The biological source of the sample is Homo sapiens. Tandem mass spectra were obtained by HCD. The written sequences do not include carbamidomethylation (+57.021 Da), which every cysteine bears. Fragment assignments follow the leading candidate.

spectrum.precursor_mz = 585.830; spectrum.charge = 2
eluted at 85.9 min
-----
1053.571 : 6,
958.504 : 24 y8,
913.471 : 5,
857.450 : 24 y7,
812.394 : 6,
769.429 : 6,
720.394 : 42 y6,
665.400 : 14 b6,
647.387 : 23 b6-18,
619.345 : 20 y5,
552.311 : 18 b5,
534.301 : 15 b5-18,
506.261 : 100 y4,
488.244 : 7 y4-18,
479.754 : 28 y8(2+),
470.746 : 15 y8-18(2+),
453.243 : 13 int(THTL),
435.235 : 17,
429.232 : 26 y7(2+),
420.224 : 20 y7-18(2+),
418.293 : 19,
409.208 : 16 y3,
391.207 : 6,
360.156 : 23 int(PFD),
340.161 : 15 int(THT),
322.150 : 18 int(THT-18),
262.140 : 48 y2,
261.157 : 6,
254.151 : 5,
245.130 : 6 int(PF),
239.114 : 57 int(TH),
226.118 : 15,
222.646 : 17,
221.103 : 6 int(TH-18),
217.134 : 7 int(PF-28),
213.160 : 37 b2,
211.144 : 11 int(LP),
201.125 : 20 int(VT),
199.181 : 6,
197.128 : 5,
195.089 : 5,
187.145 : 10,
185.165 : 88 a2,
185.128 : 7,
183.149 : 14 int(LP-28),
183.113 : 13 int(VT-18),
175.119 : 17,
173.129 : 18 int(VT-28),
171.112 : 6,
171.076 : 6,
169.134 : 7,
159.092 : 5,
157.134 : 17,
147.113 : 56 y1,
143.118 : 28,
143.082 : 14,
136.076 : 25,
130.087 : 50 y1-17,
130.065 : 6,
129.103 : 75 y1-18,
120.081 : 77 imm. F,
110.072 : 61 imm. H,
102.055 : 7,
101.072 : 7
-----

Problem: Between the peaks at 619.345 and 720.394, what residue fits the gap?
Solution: Taking the difference yields 101.049, in agreement with threonine (T), residue mass 101.048.

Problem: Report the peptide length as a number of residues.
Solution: It contains 10 residues.

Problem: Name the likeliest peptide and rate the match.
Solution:
1. LVTHTLPFDK, probability 99%

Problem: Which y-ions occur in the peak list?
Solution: y1, y2, y3, y4, y5, y6, y7 and y8.

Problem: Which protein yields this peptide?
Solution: All-trans-retinol dehydrogenase [NAD(+)] ADH4 (ADH4, P08319), residues 351 to 360.

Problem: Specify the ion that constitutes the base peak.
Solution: The ion at m/z 506.261 is y4, corresponding to the last 4 residues (PFDK), charge 1+.